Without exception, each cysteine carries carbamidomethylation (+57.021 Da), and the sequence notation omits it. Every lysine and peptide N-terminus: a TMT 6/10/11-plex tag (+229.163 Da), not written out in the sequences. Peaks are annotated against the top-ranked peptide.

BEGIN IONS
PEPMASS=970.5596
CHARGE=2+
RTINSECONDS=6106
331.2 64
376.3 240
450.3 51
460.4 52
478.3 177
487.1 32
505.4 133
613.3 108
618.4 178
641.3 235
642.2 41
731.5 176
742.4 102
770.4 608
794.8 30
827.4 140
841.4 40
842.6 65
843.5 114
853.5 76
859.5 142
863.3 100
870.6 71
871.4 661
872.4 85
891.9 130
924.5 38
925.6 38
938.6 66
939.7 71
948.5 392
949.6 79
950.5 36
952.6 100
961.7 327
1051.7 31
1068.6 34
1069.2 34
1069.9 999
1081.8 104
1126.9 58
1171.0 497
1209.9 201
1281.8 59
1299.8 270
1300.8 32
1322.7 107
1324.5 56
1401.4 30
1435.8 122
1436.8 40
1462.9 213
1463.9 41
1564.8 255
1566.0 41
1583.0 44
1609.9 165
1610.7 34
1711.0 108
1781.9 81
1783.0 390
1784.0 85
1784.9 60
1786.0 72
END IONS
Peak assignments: y1 +K (376.3) | y2 +E (505.4) | y3 +L (618.4) | y4 +L (731.5) | y5 +Q (859.5) | y6²⁺ +L (487.1) | y7 +P (1069.9) | y8 +T (1171.0) | y9 +E (1299.8) | y10 +Y (1462.9) | y11 +F (1609.9) | b1 +T (331.2) | b2 +F (478.3) | b3 +Y (641.3) | b4 +E (770.4) | b5 +T (871.4) | b7 +PL (1081.8) | b9 +QL (1322.7) | b10 +L (1435.8) | b11 +E (1564.8) | y5-NH3 (842.6) | y7-H2O (1051.7) | y9-H2O (1281.8) | b2-H2O (460.4) | b5-H2O (853.5) | a2 (450.3) | a3 (613.3) | a4 (742.4) | a5 (843.5) | precursor-H2O²⁺ (961.7) | b3 isotope (642.2) | b5 isotope (872.4) | y9 isotope (1300.8) | b10 isotope (1436.8) | y10 isotope (1463.9) | b11 isotope (1566.0) | y11 isotope (1610.7)
Candidate peptides:
#1 TFYETPLQLLEK - very strong, 99%
PTMs: only the fixed ones; Chemical formula: C86[13C]8H148N16[15N]2O25; Monoisotopic mass: 1939.1072 Da; Backbone bonds with an ion: 11 of 11; Organism: Homo sapiens; Precursor neutral mass: 1939.105 Da; Order not fixed by the main ion series: none

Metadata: This one is from Homo sapiens. The sample: material: bronchoalveolar lavage fluid supernatant; mixed groups: active TB pretreatment and end of treatment in one TMT set; extract: albumin and IgG depleted, C18 StageTip fractionated peptides; fraction: fraction 6. The digestion used trypsin. Acquisition: CID on Orbitrap Fusion Lumos. Expect fragment mass errors of up to 0.5 m/z.